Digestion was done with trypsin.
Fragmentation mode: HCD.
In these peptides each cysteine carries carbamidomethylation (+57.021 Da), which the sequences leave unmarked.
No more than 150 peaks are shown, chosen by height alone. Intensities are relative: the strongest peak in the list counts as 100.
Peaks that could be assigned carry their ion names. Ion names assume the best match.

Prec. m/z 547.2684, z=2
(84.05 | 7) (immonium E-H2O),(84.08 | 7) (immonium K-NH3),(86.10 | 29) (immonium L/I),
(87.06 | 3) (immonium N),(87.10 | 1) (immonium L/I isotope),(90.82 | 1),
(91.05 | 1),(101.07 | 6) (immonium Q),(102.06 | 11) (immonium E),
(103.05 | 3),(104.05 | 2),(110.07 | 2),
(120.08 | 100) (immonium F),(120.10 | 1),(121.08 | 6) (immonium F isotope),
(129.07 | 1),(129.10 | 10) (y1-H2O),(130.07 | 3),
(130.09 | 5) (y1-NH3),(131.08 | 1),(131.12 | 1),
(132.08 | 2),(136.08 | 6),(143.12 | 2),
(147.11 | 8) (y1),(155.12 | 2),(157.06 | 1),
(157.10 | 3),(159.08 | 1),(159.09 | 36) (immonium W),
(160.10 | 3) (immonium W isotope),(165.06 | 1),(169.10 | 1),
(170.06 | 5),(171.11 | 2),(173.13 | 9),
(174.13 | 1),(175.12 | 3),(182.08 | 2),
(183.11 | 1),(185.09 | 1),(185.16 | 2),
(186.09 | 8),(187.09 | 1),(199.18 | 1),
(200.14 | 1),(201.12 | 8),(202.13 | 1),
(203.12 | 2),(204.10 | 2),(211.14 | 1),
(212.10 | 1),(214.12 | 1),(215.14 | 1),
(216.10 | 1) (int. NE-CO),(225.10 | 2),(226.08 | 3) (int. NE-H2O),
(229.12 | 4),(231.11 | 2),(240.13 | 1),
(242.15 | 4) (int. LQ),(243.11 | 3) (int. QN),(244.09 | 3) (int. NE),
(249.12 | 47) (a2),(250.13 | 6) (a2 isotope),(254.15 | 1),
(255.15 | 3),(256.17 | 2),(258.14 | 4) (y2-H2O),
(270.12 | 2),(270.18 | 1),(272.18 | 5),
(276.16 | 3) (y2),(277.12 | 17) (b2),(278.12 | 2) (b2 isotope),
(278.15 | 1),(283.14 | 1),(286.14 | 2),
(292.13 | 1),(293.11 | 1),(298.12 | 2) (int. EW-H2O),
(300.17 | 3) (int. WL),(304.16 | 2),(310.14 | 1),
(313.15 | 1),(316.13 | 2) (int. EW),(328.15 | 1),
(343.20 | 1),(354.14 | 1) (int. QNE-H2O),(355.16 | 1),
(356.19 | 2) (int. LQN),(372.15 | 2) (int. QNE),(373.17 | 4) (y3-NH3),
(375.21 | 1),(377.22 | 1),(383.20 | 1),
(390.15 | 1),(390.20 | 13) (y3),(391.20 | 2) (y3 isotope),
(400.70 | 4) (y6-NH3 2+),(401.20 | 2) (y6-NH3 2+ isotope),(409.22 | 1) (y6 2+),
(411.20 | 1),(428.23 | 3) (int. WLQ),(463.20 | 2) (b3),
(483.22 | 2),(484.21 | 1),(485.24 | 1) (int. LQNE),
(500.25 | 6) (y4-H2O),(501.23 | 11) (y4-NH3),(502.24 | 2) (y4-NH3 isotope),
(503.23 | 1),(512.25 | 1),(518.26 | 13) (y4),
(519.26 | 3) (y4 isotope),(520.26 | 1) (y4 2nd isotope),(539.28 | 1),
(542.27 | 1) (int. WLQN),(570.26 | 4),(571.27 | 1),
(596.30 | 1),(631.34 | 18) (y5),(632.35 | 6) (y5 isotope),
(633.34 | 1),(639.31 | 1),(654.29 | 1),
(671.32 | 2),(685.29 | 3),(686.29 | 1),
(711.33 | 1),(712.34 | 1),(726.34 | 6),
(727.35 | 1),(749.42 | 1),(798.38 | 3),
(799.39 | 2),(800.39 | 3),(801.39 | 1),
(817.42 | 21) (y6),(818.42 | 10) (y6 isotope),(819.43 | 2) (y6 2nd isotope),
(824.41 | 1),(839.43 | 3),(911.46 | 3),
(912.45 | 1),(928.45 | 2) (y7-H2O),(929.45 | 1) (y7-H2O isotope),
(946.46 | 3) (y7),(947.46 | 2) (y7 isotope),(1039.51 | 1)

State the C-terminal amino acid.
Lysine, written K.

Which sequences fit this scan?
FEWLQNEK
Assignment confidence: 99%
Apparently also in the isolation window: VEGLTTQLLDHEER, charge 3, m/z 547.28; its peaks: 175.12 -> y1 | 229.12 -> b2 | 286.14 -> b3 | 304.16 -> y2 | 570.26 -> y4 | 685.29 -> y5 | 798.38 -> y6 | 911.46 -> y7